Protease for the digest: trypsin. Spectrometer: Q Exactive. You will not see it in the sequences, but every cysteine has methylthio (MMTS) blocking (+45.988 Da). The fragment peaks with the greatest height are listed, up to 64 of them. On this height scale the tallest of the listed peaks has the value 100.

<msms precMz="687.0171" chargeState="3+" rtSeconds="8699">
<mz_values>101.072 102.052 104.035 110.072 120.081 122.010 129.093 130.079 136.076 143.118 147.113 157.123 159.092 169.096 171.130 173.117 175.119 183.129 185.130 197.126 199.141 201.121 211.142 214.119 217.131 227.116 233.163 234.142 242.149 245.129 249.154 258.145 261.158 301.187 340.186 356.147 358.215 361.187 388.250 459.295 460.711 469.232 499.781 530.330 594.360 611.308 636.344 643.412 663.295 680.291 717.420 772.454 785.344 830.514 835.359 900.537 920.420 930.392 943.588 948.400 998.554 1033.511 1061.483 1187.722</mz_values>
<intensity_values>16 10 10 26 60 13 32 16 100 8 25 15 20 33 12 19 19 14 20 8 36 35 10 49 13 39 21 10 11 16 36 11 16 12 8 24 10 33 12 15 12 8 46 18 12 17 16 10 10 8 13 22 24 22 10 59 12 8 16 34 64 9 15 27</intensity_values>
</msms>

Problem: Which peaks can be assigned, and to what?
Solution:
Imm-Y	136.08
y9	998.55
y9²⁺	499.78
b8	948.40
Imm-H	110.07
y1	147.11
b7	785.34
int(PEE)	356.15
y7	772.45
y5	530.33
y16³⁺	611.31
Imm-Q	101.07
b6	636.34
y4	459.30
b9	1061.48
y3	388.25
y2-NH3	258.15
y6	643.41
int(LPEE)	469.23
b8-H2O	930.39
int(LPE)	340.19

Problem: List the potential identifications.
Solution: LNHTGLCYLPEELAALQK, 0.99